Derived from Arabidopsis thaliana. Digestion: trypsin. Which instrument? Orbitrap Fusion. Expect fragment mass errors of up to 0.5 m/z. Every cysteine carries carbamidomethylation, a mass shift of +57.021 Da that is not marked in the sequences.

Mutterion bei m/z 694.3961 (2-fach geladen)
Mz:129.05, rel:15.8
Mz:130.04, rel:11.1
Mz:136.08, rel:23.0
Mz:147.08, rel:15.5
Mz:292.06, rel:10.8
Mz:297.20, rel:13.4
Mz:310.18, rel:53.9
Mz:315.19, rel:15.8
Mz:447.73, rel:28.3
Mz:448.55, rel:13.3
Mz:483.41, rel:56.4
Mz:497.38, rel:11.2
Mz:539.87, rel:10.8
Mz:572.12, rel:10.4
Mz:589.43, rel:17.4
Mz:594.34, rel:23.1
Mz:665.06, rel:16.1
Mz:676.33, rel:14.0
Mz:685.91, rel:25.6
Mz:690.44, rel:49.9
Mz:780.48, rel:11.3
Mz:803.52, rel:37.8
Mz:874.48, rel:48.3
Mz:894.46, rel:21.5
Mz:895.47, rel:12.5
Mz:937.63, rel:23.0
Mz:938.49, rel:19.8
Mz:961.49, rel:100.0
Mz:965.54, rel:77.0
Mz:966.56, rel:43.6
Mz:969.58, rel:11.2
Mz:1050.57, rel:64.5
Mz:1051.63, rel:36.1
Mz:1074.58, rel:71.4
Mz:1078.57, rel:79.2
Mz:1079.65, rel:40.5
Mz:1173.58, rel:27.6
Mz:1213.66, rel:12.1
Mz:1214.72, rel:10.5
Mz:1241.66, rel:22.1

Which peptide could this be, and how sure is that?
RPIVQWNAIYK (0.99)

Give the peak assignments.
[(147.08, "y1+"), (310.18, "y2+"), (594.34, "b5+"), (780.48, "b6+"), (894.46, "b7+"), (447.73, "b7++"), (965.54, "b8+"), (483.41, "b8++"), (1078.57, "b9+"), (539.87, "b9++"), (1241.66, "b10+"), (292.06, "y2-H2O+"), (129.05, "a1+ or y1-H2O+"), (1213.66, "a10+ or y10-H2O+"), (136.08, "imm(Y)"), (895.47, "b7+ M+1"), (966.56, "b8+ M+1"), (1079.65, "b9+ M+1")]

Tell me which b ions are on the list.
b5, b6, b7, b8, b9 and b10.